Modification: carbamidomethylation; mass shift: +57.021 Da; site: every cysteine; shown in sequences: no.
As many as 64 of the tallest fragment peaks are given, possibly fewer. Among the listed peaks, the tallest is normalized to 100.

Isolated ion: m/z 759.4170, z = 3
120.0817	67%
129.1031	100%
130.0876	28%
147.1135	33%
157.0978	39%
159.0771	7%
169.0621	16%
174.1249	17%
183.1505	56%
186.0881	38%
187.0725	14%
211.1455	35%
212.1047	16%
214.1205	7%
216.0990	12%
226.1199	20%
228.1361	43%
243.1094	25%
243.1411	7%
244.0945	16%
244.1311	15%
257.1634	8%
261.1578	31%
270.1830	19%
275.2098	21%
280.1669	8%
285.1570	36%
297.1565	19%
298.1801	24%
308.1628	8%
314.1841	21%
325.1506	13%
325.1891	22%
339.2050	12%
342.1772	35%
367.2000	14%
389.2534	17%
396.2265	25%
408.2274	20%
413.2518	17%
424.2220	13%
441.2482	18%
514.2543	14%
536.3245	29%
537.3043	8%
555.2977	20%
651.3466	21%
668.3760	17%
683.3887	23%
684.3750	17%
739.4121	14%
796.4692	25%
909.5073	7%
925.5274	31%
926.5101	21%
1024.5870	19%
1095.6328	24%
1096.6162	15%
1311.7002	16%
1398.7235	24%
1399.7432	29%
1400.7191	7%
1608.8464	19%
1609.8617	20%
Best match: no confident match
Precursor neutral mass: 2275.229 Da

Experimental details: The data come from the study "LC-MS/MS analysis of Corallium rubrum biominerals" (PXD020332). The sample was taken from Corallium rubrum. Sample conditions: material: sclerites; extract: insoluble organic matrix (acetic acid insoluble); setting: aquarium-cultured colonies, 18 °C seawater. The digestion used trypsin. The mass spectrometer was Q Exactive HF.